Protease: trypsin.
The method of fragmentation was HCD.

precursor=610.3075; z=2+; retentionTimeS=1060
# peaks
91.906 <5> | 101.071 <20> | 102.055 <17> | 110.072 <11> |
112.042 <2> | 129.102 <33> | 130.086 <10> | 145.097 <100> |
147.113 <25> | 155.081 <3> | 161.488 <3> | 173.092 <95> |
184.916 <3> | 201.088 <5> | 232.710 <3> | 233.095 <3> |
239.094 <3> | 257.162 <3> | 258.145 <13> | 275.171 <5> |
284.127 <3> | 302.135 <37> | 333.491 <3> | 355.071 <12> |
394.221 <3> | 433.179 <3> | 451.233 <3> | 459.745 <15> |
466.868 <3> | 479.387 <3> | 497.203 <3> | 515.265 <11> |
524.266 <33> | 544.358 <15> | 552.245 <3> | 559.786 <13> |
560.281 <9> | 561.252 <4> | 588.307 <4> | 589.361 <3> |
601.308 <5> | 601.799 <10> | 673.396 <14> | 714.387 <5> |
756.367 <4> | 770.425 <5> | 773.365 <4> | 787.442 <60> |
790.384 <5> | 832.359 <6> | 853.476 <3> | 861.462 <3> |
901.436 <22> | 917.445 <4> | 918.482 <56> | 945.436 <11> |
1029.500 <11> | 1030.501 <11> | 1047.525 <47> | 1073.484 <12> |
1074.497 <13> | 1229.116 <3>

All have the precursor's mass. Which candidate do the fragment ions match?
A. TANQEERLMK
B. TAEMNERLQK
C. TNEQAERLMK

B, sequence TAEMNERLQK. Match counts for b and y ions: 6 for A, 15 for B and 3 for C.

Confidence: 99%
Peak identities: 101.071 (imm Q) | 102.055 (imm E) | 129.102 (y1-H2O) | 130.086 (y1-NH3) | 145.097 (a2) | 147.113 (y1) | 155.081 (b2-H2O) | 173.092 (b2) | 201.088 (internal AE) | 257.162 (y2-H2O) | 258.145 (y2-NH3) | 275.171 (y2) | 284.127 (b3-H2O) | 302.135 (b3) | 394.221 (y6^2) | 433.179 (b4) | 451.233 (y7-NH3^2) | 459.745 (y7^2) | 515.265 (y8-H2O^2) | 524.266 (y8^2) | 544.358 (y4) | 559.786 (y9^2) | 601.308 (parent-H2O^2) | 601.799 (parent-NH3^2) | 673.396 (y5) | 787.442 (y6) | 832.359 (b7) | 918.482 (y7) | 1030.501 (y8-NH3) | 1047.525 (y8)